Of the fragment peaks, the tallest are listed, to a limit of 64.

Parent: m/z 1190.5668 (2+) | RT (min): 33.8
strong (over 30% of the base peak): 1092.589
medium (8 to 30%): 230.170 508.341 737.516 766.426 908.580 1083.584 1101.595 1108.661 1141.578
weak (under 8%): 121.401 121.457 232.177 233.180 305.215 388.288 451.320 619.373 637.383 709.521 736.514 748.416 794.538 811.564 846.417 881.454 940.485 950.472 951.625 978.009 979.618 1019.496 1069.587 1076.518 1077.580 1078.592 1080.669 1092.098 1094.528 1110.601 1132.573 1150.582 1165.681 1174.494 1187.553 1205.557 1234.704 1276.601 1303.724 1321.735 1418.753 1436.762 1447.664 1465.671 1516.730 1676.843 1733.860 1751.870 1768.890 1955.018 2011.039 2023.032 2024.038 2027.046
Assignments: 305.215 intact tag; 451.320 y1; 508.341 y2; 619.373 y3-H2O; 637.383 y3; 709.521 a1; 737.516 b1; 748.416 y4-H2O; 766.426 y4; 794.538 b2; 881.454 y5; 908.580 b3; 950.472 y6-H3PO4; 951.625 a4; 979.618 b4; 1080.669 a5; 1108.661 b5; 1141.578 prec-H3PO4^2+; 1165.681 b6; 1174.494 y8-H3PO4; 1234.704 b7-H3PO4; 1516.730 b9-H3PO4
Peptide candidates: {"[+304.2071]-K[+304.2071]GNAEGS[+79.9663]S[+79.9663]DEEGK[+304.2071]": "99%"}
Elemental formula: C74[13C]21H159N19[15N]6O40P2; Calculated mass: 2379.1178 Da; Precursor error: +0.5 ppm; Bonds covered: 11 of 12; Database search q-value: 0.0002; Source protein: Hepatoma-derived growth factor (HDGF, P51858); Residues the ladder does not order: none

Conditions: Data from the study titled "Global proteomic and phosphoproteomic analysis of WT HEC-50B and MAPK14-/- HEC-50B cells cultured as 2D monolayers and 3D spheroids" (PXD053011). Derived from Homo sapiens. The sample: strain: HEC-50B; material: cells; time: 12 days culture; extract: phosphopeptides (Fe-NTA enrichment); mixed conditions: wild type and MAPK14 knockout, 2D monolayer and 3D spheroid; fraction: 3. The protein sample was treated with trypsin for digestion. Which instrument and fragmentation? Orbitrap Exploris 480 and HCD.